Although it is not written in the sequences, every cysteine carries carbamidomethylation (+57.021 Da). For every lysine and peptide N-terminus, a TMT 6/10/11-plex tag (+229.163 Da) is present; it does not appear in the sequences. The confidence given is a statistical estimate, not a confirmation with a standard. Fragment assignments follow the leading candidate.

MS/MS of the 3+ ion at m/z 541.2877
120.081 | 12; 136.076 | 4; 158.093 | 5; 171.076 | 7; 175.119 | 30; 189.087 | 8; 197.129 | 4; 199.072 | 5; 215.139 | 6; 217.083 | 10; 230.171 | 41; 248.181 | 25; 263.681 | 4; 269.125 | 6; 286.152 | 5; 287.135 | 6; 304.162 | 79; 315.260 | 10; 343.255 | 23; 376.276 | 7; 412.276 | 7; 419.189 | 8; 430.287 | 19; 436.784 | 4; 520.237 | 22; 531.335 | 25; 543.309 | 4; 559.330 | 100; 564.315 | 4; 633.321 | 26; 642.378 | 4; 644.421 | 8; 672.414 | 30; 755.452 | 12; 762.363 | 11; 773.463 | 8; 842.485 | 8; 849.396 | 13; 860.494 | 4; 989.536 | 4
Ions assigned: y1 (175.119); y2 (304.162); y3 (419.189); y4 (520.237); y5 (633.321); y6 (762.363); y7 (849.396); b1 (343.255); b2 (430.287); b3 (559.330); b4 (672.414); b5 (773.463); b6 (860.494); b7 (989.536); y1-17 (158.093); y2-18 (286.152); y2-17 (287.135); b2-18 (412.276); b5-18 (755.452); b6-18 (842.485); a1 (315.260); a3 (531.335); a4 (644.421); internal TS-18 (171.076); internal TS (189.087); internal LT-18 (197.129); internal SE-18 (199.072); internal LT (215.139); internal SE (217.083); tag ion (230.171)
Proposed sequence: ISELTSELTDER (0.99)
Formula: C65[13C]4H117N16[15N]O27 | Precursor error: +0.2 ppm | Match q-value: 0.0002 | Protein match: Unconventional myosin-XVIIIa (MYO18A, Q92614) | Protein's organism: Homo sapiens | Precursor neutral mass: 1620.841 Da

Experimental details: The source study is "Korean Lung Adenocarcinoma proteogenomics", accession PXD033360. Sampled organism(s): Homo sapiens. Experimental condition: material: lung tissue; clinical group: never-smoker lung adenocarcinoma without EGFR or ALK alteration; extract: tryptic peptides, high-pH reversed-phase fraction, global proteome; fraction: 1. For digestion, trypsin was used. Which instrument and fragmentation? Q Exactive and HCD.